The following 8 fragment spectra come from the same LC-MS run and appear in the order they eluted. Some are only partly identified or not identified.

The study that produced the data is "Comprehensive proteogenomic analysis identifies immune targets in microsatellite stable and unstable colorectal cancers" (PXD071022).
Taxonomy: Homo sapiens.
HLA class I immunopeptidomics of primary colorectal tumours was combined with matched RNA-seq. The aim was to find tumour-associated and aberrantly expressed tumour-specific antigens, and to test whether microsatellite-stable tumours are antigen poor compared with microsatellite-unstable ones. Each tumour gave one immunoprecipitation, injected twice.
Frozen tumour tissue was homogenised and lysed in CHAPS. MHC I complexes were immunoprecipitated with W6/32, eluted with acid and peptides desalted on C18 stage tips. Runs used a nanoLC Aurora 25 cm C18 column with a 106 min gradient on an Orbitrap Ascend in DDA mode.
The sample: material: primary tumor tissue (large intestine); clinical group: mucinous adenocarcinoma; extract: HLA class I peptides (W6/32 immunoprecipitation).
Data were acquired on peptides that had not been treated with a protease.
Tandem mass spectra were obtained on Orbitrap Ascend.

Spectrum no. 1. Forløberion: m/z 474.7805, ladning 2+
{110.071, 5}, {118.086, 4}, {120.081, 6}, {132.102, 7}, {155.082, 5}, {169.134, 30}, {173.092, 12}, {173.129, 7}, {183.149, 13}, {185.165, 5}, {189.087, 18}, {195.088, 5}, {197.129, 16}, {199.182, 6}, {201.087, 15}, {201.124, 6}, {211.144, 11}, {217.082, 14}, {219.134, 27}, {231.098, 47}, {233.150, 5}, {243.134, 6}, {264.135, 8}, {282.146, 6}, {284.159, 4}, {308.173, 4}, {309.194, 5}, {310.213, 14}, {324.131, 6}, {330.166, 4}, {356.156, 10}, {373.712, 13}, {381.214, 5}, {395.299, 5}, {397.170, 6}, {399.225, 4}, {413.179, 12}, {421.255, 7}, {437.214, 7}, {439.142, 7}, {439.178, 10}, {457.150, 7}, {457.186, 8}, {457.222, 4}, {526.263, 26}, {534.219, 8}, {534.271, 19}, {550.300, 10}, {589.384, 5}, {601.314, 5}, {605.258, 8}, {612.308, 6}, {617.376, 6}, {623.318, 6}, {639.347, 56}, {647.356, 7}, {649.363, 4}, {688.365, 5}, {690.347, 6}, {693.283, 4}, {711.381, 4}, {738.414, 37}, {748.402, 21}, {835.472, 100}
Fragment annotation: 356.156 -> y3 +HEA; 413.179 -> y4 +G; 526.263 -> y5 +L; 639.347 -> y6 +I; 738.414 -> y7 +V; 835.472 -> y8 +P; 211.144 -> b2 +LP; 310.213 -> b3 +V; 201.087 -> y2-H2O; 421.255 -> b8-H2O++; 183.149 -> a2; 308.173 -> internal LGH; 324.131 -> internal GHE; 437.214 -> internal LGHE; 617.376 -> internal PVILGH; 110.071 -> H immonium
Likeliest peptide: LPVILGHEA, probability 0.99
Modified residues: none | Precursor mass error: +2.6 ppm

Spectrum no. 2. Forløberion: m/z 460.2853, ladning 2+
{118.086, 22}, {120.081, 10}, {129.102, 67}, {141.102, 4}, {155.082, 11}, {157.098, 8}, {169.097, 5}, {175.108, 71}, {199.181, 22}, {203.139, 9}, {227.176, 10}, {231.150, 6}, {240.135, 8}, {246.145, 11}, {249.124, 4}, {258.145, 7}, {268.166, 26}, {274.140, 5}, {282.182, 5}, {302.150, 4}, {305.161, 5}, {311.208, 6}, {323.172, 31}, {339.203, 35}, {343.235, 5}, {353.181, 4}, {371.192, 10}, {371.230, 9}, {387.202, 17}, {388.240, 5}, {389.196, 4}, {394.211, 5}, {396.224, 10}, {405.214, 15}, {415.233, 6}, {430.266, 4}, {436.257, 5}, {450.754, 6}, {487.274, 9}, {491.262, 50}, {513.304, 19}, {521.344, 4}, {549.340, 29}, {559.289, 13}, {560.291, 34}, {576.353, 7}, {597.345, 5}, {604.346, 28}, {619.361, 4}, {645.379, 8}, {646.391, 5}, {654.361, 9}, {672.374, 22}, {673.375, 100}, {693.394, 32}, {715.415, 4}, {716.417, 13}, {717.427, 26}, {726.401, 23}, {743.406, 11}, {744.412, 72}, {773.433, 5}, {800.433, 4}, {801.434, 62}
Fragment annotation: 203.139 -> y2 +AL; 371.230 -> y4 +PA; 268.166 -> b3 +AVP; 436.257 -> b5 +PA; 549.340 -> b6 +L; 646.391 -> b7 +P; 717.427 -> b8 +A; 521.344 -> a6
Likeliest peptide: AVPPALPAAL, probability 0.65; or LLPPQPALA, probability 0.10; or something unlisted, probability 0.25
Looks chimeric with: KEFPGLAGV (2+), giving 118.086 -> y1; 175.108 -> y2; 246.145 -> y3; 258.145 -> b2; 405.214 -> b3; 513.304 -> y6; 559.289 -> b5; 672.374 -> b6; 743.406 -> b7; 800.433 -> b8

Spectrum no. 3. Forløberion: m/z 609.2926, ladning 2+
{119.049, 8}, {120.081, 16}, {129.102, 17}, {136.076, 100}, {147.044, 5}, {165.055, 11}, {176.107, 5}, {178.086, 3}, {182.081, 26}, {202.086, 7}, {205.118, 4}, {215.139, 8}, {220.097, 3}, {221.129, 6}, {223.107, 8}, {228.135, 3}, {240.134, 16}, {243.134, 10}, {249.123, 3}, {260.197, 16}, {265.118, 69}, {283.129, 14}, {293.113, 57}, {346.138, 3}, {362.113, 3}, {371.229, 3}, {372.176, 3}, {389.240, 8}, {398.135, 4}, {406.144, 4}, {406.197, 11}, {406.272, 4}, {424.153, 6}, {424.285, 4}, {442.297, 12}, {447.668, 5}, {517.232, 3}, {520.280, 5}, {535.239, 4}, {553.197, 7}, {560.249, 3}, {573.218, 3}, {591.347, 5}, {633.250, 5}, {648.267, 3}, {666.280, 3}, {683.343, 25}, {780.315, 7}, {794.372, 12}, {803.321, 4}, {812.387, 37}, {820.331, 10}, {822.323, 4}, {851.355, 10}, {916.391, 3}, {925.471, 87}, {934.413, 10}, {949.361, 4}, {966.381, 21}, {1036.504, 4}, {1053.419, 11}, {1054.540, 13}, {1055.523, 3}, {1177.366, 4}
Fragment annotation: 260.197 -> y2 +KI; 389.240 -> y3 +E; 520.280 -> y4 +M; 683.343 -> y5 +Y; 812.387 -> y6 +E; 925.471 -> y7 +I; 293.113 -> b2 +YE; 406.197 -> b3 +I; 535.239 -> b4 +E; 371.229 -> y3-H2O; 794.372 -> y6-H2O; 1036.504 -> y8-H2O; 517.232 -> b4-H2O; 265.118 -> a2; 215.139 -> internal EI-CO; 243.134 -> internal EI; 372.176 -> internal EIE; 406.144 -> internal EYM-H2O; 424.153 -> internal EYM; 553.197 -> internal EYME; 136.076 -> Y immonium
Likeliest peptide: YEIEYMEKI, probability 0.99
Modified residues: none | Precursor mass error: +1.7 ppm

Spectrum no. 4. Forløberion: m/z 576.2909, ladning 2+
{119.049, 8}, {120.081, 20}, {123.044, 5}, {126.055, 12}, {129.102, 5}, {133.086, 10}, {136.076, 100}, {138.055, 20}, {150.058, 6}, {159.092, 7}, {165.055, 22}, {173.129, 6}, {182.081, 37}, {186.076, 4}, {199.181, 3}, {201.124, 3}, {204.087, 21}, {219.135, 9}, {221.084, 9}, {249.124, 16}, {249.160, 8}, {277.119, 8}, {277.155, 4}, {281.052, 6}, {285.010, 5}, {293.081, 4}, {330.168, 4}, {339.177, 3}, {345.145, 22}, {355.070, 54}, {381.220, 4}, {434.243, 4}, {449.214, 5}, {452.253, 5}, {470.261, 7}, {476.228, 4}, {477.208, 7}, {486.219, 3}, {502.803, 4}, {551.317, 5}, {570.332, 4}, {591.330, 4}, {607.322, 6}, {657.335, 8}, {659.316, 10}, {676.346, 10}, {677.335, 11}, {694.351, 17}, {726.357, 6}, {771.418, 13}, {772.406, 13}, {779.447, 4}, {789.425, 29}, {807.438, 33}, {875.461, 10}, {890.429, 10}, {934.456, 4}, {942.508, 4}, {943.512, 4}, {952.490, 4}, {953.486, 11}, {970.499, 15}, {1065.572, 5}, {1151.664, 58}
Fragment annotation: 182.081 -> y1 +Y; 345.145 -> y2 +Y; 607.322 -> b5; 694.351 -> b6 +S; 807.438 -> b7 +L; 970.499 -> b8 +Y; 476.228 -> b4-H2O; 477.208 -> b4-NH3; 676.346 -> b6-H2O; 789.425 -> b7-H2O; 952.490 -> b8-H2O; 779.447 -> a7; 942.508 -> a8; 136.076 -> Y immonium; 943.512 -> a8 iso1
Likeliest peptide: QLDHLSLYY, probability 0.99
Modified residues: none | Precursor mass error: +1.2 ppm

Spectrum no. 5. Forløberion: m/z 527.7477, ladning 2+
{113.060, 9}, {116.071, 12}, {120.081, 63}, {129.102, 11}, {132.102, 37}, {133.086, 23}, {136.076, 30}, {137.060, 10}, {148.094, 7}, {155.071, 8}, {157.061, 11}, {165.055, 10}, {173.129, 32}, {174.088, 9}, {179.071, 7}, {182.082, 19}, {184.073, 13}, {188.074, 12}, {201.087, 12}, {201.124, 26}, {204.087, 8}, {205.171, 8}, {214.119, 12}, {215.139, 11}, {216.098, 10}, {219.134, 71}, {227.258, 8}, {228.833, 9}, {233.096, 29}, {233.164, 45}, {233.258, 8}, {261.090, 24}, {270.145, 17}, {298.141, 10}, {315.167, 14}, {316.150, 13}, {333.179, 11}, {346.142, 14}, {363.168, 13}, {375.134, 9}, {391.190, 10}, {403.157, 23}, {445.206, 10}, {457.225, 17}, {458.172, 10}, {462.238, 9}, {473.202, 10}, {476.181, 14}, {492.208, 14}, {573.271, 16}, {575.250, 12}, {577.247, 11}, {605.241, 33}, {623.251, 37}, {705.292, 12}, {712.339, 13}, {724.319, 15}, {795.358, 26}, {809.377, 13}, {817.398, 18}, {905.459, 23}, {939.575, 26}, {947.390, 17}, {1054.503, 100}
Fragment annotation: 132.102 -> y1 +L; 219.134 -> y2 +S; 333.179 -> y3 +N; 261.090 -> b2 +ME; 375.134 -> b3 +N; 476.181 -> b4 +T; 623.251 -> b5 +F; 201.124 -> y2-H2O; 315.167 -> y3-H2O; 316.150 -> y3-NH3; 458.172 -> b4-H2O; 605.241 -> b5-H2O; 705.292 -> b6-NH3; 233.096 -> a2; 363.168 -> internal NTF; 462.238 -> internal NTFV; 492.208 -> internal ENTF; 120.081 -> F immonium
Likeliest peptide: MENTFVNSL, probability 0.99
Modified residues: none | Precursor mass error: +0.7 ppm

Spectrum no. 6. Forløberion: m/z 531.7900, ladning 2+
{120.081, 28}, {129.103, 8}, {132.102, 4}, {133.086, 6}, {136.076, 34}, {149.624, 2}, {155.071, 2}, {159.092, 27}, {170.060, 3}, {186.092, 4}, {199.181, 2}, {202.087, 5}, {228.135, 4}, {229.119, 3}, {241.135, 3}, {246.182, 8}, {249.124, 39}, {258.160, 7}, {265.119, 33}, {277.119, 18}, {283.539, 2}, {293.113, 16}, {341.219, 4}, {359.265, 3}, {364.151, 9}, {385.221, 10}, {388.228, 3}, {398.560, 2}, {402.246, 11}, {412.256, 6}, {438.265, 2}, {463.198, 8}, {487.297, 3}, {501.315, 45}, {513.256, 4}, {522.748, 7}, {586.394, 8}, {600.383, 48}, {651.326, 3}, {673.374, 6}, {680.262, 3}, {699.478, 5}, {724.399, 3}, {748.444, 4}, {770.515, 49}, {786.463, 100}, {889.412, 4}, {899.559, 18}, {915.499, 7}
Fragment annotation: 132.102 -> y1 +I; 402.246 -> y3 +NR; 501.315 -> y4 +V; 600.383 -> y5 +V; 786.463 -> y6 +W; 915.499 -> y7 +E; 277.119 -> b2 +FE; 463.198 -> b3 +W; 385.221 -> y3-NH3; 249.124 -> a2; 120.081 -> F immonium; 159.092 -> W immonium
Likeliest peptide: FEWVVNRI, probability 0.99
Modified residues: none | Precursor mass error: -0.3 ppm
Looks chimeric with: YEALLNIKV (2+), giving 246.182 -> y2; 293.113 -> b2; 359.265 -> y3; 364.151 -> b3; 586.394 -> y5; 699.478 -> y6; 770.515 -> y7; 899.559 -> y8

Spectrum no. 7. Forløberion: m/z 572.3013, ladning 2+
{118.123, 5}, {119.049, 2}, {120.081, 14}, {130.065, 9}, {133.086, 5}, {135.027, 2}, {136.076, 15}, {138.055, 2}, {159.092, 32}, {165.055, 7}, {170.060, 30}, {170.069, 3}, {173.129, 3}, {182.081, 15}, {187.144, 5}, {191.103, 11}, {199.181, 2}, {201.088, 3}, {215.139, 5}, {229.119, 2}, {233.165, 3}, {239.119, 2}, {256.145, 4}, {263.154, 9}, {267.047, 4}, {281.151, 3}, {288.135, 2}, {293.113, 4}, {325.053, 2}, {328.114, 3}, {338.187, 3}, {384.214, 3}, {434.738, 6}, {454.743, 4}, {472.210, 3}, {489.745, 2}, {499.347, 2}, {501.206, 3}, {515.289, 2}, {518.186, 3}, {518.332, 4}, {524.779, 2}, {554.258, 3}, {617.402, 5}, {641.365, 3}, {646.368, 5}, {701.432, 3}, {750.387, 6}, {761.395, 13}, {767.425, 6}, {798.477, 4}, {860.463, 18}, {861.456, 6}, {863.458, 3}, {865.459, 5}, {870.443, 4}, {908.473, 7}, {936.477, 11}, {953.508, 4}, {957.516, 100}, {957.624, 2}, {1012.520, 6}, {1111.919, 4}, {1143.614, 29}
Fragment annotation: 191.103 -> y2 +TA; 646.368 -> y5 +RLW; 761.395 -> y6 +D; 860.463 -> y7 +V; 957.516 -> y8 +P; 767.425 -> b6; 384.214 -> b6++; 953.508 -> b7 +W; 936.477 -> b7-NH3; 256.145 -> a2; 288.135 -> internal WT; 159.092 -> W immonium
Likeliest peptide: WPVDRLWTA, probability 0.99
Modified residues: none | Precursor mass error: +0.7 ppm

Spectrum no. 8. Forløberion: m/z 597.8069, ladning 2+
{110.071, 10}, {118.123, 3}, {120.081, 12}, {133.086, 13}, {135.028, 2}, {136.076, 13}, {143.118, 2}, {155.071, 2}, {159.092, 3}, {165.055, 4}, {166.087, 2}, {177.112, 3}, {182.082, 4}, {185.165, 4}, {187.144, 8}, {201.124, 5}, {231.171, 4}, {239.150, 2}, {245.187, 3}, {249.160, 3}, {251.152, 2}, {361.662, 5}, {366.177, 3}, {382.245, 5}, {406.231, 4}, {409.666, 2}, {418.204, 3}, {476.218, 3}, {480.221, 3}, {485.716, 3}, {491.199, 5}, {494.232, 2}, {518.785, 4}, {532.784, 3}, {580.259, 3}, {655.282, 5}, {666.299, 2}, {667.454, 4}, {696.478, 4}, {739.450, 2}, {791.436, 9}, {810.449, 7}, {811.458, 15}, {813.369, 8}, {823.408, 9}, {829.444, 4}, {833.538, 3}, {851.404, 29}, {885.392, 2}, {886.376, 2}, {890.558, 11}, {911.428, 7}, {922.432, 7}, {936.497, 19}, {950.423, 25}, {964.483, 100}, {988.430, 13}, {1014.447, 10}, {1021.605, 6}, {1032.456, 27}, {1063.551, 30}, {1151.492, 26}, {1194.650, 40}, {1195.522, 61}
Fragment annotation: 245.187 -> y2 +LI; 382.245 -> y3 +H; 829.444 -> y6 +NWF; 366.177 -> b3 +VEH; 480.221 -> b4 +N; 666.299 -> b5 +W; 813.369 -> b6 +F; 950.423 -> b7 +H; 201.124 -> a2; 922.432 -> a7; 110.071 -> H immonium; 120.081 -> F immonium; 159.092 -> W immonium
Likeliest peptide: VEHNWFHLI, probability 0.90
Modified residues: none | Precursor mass error: +0.9 ppm